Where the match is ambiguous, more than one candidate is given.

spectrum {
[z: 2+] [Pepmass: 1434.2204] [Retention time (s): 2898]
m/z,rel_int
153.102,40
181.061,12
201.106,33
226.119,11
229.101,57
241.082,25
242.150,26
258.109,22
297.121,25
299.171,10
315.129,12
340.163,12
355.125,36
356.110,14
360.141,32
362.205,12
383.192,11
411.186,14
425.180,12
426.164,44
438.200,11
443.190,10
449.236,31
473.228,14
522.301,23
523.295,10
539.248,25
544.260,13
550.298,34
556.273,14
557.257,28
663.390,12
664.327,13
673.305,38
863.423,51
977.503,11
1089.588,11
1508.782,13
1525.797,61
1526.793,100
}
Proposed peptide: IQENALPMMLAEPPQN[+0.9840]LIAQSQSGTGK 40% or IQEN[+0.9840]ALPMMLAEPPQNLIAQSQSGTGK 35% or IQENALPMMLAEPPQ[+0.9840]NLIAQSQSGTGK 15%
Localization is not certain.
Species: Homo sapiens
Assignments, assuming the first:
242.150  b2
297.121  internal-ENA-H2O
299.171  internal-NAL
315.129  internal-ENA
360.141  internal-PMM
362.205  y4
438.200  internal-PPQN[+0.9840]
443.190  internal-QENA
449.236  y5
473.228  internal-LPMM
539.248  b5-NH3
544.260  internal-PMMLA
556.273  b5
664.327  y7
673.305  internal-PMMLAE
863.423  y9
1089.588  y11
1508.782  y15-H2O
1526.793  y15

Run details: Sample from Homo sapiens. Protease for the digest: trypsin. The technique used to fragment the peptides was HCD.